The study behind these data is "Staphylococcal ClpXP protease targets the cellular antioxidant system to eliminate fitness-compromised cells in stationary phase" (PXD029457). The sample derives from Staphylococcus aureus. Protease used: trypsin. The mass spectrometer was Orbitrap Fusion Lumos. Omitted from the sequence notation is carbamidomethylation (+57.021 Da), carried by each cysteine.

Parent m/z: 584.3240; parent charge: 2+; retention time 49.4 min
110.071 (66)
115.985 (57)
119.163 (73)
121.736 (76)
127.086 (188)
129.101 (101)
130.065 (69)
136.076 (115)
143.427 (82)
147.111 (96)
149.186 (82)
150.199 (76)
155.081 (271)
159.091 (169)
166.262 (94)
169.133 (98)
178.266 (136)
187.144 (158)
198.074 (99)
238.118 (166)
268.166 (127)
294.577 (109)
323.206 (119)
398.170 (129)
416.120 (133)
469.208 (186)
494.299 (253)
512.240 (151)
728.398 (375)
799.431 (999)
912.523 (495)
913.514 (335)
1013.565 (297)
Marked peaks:
m/z 127.086: a2
m/z 129.101: y1-H2O
m/z 136.076: Y immonium
m/z 147.111: y1
m/z 155.081: b2
m/z 238.118: b3-H2O
m/z 398.170: internal AYY
m/z 469.208: internal AAYY
m/z 494.299: y4
m/z 728.398: y6
m/z 799.431: y7
m/z 912.523: y8
m/z 1013.565: y9
First choice: GPTIAAYYAIK
Confidence: 99%
Modifications: none | Monoisotopic mass: 1166.6336 Da | Mass error: -0.1 ppm | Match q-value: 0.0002 | Protein match: Putative dipeptidase SAV1751 (SAV1751, Q7A2R1) | Organism: Staphylococcus aureus | Neutral mass: 1166.633 Da